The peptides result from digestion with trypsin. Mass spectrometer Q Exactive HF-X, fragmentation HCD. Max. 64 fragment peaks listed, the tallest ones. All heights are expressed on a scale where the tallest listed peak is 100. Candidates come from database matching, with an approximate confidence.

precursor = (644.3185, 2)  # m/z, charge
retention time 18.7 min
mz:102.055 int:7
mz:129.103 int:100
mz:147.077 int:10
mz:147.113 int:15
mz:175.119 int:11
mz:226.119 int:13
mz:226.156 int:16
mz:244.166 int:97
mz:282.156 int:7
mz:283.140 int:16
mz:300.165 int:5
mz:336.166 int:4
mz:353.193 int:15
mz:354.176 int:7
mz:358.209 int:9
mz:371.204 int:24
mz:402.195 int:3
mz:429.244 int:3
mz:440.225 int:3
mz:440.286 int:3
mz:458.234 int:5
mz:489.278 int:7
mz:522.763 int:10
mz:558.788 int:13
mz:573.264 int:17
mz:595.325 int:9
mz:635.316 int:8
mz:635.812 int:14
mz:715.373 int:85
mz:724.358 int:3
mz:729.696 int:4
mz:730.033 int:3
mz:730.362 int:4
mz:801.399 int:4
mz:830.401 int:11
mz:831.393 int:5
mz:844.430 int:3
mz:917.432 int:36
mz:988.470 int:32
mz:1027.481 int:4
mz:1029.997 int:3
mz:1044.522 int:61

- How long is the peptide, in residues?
  The peptide has 13 residues.

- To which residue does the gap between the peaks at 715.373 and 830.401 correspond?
  The observed gap, 115.028, agrees with the residue mass of aspartate (D), 115.027.

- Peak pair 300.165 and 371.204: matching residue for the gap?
  For a gap of 71.039, the match is alanine (A), with residue mass 71.037.

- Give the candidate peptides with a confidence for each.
  GNKASDPESGVAR - 99%

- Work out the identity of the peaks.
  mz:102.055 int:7 imm(E)
mz:129.103 int:100 unknown
mz:147.077 int:10 unknown
mz:147.113 int:15 unknown
mz:175.119 int:11 y1
mz:226.119 int:13 unknown
mz:226.156 int:16 unknown
mz:244.166 int:97 unknown
mz:282.156 int:7 b3-H2O
mz:283.140 int:16 b3-NH3
mz:300.165 int:5 b3
mz:336.166 int:4 unknown
mz:353.193 int:15 b4-H2O
mz:354.176 int:7 b4-NH3
mz:358.209 int:9 unknown
mz:371.204 int:24 b4
mz:402.195 int:3 internal-KASD
mz:429.244 int:3 unknown
mz:440.225 int:3 b5-H2O
mz:440.286 int:3 unknown
mz:458.234 int:5 b5
mz:489.278 int:7 y5
mz:522.763 int:10 unknown
mz:558.788 int:13 y11^2+
mz:573.264 int:17 b6
mz:595.325 int:9 unknown
mz:635.316 int:8 precursor-H2O^2+
mz:635.812 int:14 precursor-NH3^2+
mz:715.373 int:85 y7
mz:724.358 int:3 unknown
mz:729.696 int:4 unknown
mz:730.033 int:3 unknown
mz:730.362 int:4 unknown
mz:801.399 int:4 unknown
mz:830.401 int:11 y8
mz:831.393 int:5 unknown
mz:844.430 int:3 unknown
mz:917.432 int:36 y9
mz:988.470 int:32 y10
mz:1027.481 int:4 unknown
mz:1029.997 int:3 unknown
mz:1044.522 int:61 unknown

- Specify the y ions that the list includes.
  y1, y5, y7, y8, y9, y10 and y11.

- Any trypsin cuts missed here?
  1 skipped, after K3.